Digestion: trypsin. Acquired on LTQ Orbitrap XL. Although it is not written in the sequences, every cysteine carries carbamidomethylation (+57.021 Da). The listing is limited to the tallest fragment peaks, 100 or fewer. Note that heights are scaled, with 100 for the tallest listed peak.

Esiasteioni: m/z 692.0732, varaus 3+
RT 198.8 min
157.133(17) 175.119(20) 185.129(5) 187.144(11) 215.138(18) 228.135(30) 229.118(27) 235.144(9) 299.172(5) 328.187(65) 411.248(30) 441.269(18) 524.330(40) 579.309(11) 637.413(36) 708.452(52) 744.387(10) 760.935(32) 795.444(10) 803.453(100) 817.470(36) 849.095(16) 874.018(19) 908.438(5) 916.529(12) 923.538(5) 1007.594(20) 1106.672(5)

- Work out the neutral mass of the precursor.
  2073.198 Da, which is the difference m/z − 1.00728 multiplied by 3.

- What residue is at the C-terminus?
  R, arginine.

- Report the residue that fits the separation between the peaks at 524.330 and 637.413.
  The residue matching the gap of 113.083 is leucine or isoleucine (L/I), residue mass 113.084.

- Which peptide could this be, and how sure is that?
  LDVLINGDKVDALALIVHR
Reliability: 99%

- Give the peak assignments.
  175.119 is y1, 411.248 is y3, 524.330 is y4, 637.413 is y5, 708.452 is y6, 1007.594 is y9, 1106.672 is y10, 760.935 is y14(2+), 817.470 is y15(2+), 874.018 is y16(2+), 923.538 is y17(2+), 229.118 is b2, 328.187 is b3, 441.269 is b4, 157.133 is internal AL-CO, 185.129 is internal AL, 228.135 is internal IN

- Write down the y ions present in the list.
  y1, y3, y4, y5, y6, y9, y10, y14, y15, y16 and y17.

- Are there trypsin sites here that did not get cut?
  Missed after K9; count 1.